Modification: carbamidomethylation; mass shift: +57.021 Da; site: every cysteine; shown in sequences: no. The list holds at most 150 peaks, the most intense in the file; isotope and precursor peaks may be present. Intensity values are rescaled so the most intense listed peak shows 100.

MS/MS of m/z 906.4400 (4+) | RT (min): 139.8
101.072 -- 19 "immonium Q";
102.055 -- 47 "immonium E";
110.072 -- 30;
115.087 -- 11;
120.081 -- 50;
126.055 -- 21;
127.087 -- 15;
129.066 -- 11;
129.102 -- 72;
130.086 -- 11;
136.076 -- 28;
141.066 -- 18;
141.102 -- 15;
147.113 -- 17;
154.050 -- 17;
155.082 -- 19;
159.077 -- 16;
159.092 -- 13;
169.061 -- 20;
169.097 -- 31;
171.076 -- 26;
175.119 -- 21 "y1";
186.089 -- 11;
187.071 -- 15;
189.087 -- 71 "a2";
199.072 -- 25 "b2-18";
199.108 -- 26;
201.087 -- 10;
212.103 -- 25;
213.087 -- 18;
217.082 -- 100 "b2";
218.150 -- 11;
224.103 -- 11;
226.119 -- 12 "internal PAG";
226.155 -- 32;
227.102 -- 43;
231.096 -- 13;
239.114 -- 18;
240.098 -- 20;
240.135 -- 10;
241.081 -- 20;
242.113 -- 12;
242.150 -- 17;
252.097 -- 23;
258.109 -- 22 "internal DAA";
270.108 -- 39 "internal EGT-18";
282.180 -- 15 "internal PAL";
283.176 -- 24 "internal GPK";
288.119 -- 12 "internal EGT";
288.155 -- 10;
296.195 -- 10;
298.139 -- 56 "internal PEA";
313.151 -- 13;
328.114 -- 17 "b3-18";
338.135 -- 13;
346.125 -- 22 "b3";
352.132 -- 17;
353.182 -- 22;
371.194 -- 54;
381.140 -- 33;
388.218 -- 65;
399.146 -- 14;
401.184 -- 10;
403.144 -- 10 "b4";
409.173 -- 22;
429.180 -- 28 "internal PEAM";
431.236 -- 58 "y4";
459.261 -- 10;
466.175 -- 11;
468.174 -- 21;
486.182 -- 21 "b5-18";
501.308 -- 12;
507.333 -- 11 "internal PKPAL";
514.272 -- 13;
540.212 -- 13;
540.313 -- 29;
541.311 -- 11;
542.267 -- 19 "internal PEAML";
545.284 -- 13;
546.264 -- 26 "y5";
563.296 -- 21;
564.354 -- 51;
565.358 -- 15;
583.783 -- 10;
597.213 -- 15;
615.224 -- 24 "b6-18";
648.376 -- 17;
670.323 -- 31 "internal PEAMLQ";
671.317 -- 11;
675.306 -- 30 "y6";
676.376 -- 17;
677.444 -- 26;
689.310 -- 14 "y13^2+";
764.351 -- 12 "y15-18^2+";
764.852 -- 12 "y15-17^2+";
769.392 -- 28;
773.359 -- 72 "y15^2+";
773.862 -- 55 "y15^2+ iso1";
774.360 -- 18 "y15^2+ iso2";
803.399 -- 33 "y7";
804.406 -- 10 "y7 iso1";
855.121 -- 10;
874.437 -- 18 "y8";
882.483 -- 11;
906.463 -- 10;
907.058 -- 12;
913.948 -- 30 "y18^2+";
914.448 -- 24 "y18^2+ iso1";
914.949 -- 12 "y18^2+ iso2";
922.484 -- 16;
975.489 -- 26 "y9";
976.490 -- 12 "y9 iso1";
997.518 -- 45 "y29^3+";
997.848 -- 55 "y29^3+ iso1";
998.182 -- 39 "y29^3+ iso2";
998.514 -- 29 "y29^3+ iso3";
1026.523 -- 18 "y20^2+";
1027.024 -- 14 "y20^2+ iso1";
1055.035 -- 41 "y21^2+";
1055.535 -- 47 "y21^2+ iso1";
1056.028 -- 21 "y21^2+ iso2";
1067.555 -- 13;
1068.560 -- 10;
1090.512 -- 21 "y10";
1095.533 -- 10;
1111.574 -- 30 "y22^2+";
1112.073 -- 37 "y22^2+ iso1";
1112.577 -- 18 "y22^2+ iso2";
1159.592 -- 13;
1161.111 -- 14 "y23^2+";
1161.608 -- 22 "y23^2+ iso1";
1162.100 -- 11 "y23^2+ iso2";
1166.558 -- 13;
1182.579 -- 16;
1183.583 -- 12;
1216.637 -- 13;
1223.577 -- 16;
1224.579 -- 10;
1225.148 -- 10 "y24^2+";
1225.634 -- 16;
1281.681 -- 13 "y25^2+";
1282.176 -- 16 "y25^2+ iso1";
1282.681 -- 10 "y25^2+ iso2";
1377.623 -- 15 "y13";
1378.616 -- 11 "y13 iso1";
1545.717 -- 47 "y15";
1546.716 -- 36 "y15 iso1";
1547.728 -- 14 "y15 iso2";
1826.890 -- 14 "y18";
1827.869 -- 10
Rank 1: SEEGTEPEAMLQVLGPKPALPAGTEDTAKEDAANR
Confidence in the match: firm, 99%
Modified residues: none
Formula: C152H248N42O58S
Theoretical neutral mass: 3621.7468 Da
Mass error: -4.4 ppm
Backbone bonds with an ion: 21 of 34
Protein match: Gelsolin (GSN, P06396)
Organism: Homo sapiens
Measured neutral mass: 3621.731 Da

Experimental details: The biological material was derived from Homo sapiens. Fragmentation: HCD.